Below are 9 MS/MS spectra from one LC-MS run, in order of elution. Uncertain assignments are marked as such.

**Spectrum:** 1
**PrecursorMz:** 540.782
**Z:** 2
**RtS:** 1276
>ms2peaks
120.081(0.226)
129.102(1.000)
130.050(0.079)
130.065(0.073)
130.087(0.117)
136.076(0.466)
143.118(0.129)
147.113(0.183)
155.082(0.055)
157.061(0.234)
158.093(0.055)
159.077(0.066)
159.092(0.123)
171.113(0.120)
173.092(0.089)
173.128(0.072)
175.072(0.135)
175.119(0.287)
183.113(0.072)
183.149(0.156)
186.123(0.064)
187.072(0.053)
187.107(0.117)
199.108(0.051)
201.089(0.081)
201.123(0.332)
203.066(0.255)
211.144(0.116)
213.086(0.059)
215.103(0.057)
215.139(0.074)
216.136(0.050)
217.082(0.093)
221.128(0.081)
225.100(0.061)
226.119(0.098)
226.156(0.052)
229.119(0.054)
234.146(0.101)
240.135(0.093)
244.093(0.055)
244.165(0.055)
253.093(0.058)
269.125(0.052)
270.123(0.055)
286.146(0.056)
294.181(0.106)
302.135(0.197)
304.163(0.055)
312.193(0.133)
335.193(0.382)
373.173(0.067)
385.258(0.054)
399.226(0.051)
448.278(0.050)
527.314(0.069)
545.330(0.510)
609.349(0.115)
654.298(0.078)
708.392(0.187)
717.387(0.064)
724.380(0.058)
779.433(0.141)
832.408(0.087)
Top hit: SDVAYPITSK (firm, 99%)
Matched intensity: 50% | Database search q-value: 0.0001
Ions assigned:
- 147.11: y1
- 234.15: y2
- 335.19: y3
- 448.28: y4
- 545.33: y5
- 708.39: y6
- 779.43: y7
- 203.07: b2
- 302.14: b3
- 373.17: b4
- 129.10: y1-H2O
- 130.09: y1-NH3
- 216.14: y2-H2O
- 527.31: y5-H2O
- 175.07: a2
- 294.18: internal PIT-H2O
- 312.19: internal PIT
- 399.23: internal PITS
- 136.08: Y immonium

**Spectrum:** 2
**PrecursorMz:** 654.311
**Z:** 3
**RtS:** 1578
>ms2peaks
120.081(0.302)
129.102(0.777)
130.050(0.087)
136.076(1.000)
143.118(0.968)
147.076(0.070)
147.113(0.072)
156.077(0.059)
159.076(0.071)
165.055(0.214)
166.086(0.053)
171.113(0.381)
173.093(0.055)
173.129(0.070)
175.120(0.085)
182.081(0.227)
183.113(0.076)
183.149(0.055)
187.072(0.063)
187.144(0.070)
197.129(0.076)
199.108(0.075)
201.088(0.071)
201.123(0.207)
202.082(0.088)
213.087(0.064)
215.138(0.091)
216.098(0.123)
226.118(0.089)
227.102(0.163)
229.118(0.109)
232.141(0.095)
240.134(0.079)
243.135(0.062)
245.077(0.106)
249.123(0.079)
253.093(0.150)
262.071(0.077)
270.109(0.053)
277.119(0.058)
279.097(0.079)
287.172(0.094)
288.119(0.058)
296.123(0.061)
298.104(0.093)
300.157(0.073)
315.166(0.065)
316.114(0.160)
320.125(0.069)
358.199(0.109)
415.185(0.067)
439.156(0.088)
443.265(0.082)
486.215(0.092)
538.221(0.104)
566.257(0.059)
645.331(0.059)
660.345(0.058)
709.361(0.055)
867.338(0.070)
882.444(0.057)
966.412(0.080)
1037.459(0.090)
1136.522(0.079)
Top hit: AVEDAIHDGEVKTGGVSNY (good, 90%)
Matched intensity: 44% | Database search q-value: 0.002
Ions assigned:
- 182.08: y1
- 296.12: y2
- 171.11: b2
- 300.16: b3
- 415.19: b4
- 486.22: b5
- 1037.46: b10
- 1136.52: b11
- 279.10: y2-NH3
- 143.12: a2
- 216.10: internal TGG
- 287.17: internal KTG
- 298.10: internal EDA-H2O
- 315.17: internal TGGV
- 316.11: internal EDA
- 439.16: internal HDGE
- 136.08: Y immonium

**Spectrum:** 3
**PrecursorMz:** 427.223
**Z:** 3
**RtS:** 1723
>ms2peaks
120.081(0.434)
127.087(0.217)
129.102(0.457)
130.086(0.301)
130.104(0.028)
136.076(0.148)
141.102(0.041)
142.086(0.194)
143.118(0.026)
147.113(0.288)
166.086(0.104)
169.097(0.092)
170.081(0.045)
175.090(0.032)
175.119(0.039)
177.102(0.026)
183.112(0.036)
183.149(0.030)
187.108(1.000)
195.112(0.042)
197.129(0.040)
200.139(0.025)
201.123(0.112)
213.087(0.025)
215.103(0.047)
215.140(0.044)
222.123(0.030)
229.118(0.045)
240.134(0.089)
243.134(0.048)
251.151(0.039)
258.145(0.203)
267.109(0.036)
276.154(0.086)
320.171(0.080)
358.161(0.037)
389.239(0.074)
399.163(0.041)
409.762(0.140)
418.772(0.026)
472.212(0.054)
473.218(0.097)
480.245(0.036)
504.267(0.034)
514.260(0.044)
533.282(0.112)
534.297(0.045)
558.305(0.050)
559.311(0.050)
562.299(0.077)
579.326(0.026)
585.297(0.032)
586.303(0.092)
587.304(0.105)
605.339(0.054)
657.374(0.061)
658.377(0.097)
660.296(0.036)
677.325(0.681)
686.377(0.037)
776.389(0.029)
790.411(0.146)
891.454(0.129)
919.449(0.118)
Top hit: DVYRIEDLEK (firm, 99%)
Matched intensity: 42% | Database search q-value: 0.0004
Ions assigned:
- 147.11: y1
- 276.15: y2
- 389.24: y3
- 504.27: y4
- 533.28: y8^2
- 215.10: b2
- 776.39: b6
- 129.10: y1-H2O
- 130.09: y1-NH3
- 258.15: y2-H2O
- 187.11: a2
- 358.16: internal IED
- 514.26: internal RIED
- 562.30: internal YRIE
- 136.08: Y immonium
- 130.10: y1-H2O iso1

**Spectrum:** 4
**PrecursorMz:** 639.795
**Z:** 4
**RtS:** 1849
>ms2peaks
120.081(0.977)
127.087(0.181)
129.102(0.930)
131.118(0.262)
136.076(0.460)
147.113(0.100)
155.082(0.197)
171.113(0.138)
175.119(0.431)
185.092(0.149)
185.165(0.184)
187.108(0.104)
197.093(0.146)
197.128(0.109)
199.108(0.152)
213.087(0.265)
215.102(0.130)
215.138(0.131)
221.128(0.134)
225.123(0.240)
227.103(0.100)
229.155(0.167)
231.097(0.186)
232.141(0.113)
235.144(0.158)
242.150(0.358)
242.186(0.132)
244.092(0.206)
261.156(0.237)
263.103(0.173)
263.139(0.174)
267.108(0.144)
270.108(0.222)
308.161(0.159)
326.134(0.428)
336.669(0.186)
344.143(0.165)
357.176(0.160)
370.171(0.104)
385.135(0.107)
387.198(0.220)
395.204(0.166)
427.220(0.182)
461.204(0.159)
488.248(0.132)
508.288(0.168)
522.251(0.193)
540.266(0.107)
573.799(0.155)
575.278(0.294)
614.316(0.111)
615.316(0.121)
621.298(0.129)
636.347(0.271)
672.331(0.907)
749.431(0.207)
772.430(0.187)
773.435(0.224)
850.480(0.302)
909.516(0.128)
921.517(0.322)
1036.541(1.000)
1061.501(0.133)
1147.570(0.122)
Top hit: [Formyl]-HTLKDHTAEPTFDTFDPSTPDR (tentative, 40%); or anything else (tentative, 60%)
Ions assigned:
- 175.12: y1
- 387.20: y3
- 488.25: y4
- 575.28: y5
- 672.33: y6
- 336.67: y6^2
- 267.11: b2
- 508.29: b4
- 1061.50: b9
- 370.17: y3-NH3
- 522.25: b9-H2O^2
- 621.30: b11-H2O^2
- 461.20: internal PTFD
- 120.08: F immonium

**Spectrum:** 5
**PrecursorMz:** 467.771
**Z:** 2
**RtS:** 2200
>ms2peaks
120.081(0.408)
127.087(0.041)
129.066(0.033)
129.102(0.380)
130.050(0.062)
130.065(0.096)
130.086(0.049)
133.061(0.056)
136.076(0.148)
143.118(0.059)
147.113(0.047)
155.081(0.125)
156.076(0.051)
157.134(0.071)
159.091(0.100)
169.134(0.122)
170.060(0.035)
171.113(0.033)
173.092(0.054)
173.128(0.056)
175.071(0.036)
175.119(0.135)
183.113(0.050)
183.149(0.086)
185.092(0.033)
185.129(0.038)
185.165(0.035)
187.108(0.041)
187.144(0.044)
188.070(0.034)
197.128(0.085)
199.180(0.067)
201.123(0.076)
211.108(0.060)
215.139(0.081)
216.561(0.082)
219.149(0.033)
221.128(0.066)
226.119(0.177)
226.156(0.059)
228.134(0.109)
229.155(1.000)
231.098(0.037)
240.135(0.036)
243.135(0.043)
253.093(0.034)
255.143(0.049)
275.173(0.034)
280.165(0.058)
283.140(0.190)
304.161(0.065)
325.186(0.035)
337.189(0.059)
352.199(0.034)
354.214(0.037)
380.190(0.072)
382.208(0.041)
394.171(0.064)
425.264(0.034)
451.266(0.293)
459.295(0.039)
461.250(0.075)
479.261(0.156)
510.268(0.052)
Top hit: VQPGAGPVPL (firm, 98%)
Matched intensity: 32% | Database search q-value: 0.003
Ions assigned:
- 229.16: y2
- 228.13: b2
- 325.19: b3
- 382.21: b4
- 510.27: b6
- 211.11: b2-NH3
- 354.21: a4
- 226.12: internal PGA
- 283.14: internal QPG
- 380.19: internal PGAGP
- 479.26: internal PGAGPV

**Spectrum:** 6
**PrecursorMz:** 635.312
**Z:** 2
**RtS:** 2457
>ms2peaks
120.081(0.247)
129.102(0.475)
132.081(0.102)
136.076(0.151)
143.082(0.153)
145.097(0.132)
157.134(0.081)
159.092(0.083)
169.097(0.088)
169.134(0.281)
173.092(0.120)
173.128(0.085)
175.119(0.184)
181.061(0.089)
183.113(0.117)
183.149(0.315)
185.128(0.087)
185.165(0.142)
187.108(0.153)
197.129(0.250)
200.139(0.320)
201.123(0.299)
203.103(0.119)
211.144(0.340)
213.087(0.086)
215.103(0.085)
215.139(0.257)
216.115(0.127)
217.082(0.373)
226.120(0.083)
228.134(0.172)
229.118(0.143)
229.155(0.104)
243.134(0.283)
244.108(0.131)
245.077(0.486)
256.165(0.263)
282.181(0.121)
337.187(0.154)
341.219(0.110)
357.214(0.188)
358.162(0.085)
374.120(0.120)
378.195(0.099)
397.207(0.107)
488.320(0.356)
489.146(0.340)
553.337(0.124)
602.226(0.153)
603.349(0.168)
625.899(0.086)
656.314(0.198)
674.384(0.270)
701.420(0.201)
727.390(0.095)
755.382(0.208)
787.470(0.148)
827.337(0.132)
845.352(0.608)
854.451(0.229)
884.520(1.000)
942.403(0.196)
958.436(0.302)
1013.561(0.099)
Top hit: DEEDLKDIPVP (firm, 99%)
Matched intensity: 26% | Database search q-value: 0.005
Ions assigned:
- 215.14: y2
- 245.08: b2
- 374.12: b3
- 489.15: b4
- 602.23: b5
- 845.35: b7
- 958.44: b8
- 197.13: y2-H2O
- 827.34: b7-H2O
- 217.08: a2
- 357.21: internal DLK
- 358.16: internal EDL

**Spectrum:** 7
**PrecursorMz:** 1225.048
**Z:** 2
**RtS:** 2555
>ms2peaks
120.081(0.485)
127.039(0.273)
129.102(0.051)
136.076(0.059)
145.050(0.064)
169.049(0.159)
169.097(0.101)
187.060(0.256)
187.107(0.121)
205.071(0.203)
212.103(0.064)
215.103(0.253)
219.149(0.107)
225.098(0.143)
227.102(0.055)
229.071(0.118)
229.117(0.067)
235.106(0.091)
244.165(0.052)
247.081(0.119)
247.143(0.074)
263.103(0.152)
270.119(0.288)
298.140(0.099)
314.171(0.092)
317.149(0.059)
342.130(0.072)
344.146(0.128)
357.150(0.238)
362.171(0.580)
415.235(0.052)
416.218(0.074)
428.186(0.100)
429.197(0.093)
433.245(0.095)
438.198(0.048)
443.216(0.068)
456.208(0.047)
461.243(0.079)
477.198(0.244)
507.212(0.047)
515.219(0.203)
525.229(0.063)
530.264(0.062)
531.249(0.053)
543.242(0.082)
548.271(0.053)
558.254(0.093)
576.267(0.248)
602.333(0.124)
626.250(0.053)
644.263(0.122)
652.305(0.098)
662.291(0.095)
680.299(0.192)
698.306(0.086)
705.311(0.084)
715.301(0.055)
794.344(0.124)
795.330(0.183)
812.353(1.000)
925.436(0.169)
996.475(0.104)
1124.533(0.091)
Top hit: VDFVDVEYNDEGAALPAESASHN (firm, 99%)
Matched intensity: 70% | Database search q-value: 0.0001
Ions assigned:
- 270.12: y2
- 357.15: y3
- 428.19: y4
- 515.22: y5
- 644.26: y6
- 715.30: y7
- 812.35: y8
- 925.44: y9
- 996.48: y10
- 1124.53: y12
- 215.10: b2
- 362.17: b3
- 461.24: b4
- 576.27: b5
- 626.25: y6-H2O
- 794.34: y8-H2O
- 795.33: y8-NH3
- 558.25: b5-H2O
- 187.11: a2
- 433.25: a4
- 548.27: a5
- 169.10: internal PA
- 219.15: internal FV-CO
- 225.10: internal SH
- 229.12: internal VE
- 235.11: internal DF-CO
- 247.14: internal FV
- 263.10: internal DF
- 298.14: internal PAE
- 314.17: internal VDV
- 344.15: internal DVE
- 443.22: internal VDVE
- 456.21: internal PAESA
- 477.20: internal DFVD
- 543.24: internal PAESAS
- 120.08: F immonium
- 136.08: Y immonium

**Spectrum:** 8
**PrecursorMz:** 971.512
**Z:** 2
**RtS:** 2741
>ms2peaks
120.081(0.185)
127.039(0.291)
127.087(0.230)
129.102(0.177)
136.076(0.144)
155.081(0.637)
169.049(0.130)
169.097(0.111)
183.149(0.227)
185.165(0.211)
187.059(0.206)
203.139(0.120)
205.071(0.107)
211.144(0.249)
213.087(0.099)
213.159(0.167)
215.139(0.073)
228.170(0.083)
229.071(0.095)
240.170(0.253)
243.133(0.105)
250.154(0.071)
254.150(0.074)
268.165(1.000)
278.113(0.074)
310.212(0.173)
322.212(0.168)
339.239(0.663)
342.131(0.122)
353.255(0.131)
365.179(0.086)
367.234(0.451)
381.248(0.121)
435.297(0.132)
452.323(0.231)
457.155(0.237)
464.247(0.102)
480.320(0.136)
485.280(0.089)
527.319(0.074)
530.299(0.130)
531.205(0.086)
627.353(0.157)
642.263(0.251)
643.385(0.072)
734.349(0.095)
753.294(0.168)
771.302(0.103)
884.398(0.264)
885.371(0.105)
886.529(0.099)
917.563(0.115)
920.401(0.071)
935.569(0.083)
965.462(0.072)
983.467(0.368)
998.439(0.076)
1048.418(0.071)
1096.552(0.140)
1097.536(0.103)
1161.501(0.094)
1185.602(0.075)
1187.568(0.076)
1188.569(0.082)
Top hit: GPLVIYNPDEDGKELVLA (fair, 75%); or anything else (speculative, 25%)
Ions assigned:
- 203.14: y2
- 1185.60: y11
- 155.08: b2
- 268.17: b3
- 367.23: b4
- 480.32: b5
- 643.39: b6
- 250.15: b3-H2O
- 127.09: a2
- 240.17: a3
- 339.24: a4
- 452.32: a5
- 310.21: internal PLV
- 342.13: internal PDE
- 457.16: internal PDED
- 136.08: Y immonium

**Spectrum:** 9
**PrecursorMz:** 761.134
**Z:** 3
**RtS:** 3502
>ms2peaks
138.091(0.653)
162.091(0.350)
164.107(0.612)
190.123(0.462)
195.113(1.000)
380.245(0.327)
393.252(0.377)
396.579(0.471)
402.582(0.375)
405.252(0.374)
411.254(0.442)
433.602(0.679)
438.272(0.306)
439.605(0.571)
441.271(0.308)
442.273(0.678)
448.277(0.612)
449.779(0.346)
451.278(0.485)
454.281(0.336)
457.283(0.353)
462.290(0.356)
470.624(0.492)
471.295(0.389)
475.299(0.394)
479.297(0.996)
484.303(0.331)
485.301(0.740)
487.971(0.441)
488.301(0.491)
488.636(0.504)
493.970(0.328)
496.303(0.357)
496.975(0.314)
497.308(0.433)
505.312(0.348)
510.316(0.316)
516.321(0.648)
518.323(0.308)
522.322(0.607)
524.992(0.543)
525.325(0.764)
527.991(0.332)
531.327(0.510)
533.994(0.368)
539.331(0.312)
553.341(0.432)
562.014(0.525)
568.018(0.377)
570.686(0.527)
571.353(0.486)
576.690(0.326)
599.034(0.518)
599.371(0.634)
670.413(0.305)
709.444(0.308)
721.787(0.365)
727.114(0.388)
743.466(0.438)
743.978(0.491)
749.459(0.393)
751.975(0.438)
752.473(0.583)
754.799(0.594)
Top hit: GVATLRTVRTLINNLIIGVTR as its M+1 isotope (tentative, 45%); or anything else (tentative, 55%)
Ions assigned:
- 442.27: b5
- 754.80: precursor-H2O^3

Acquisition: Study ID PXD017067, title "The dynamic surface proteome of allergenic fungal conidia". The sample: organism: Alternaria alternata; material: resting conidia. The peptides come from proteins digested with trypsin. What were the spectra measured on? Q Exactive.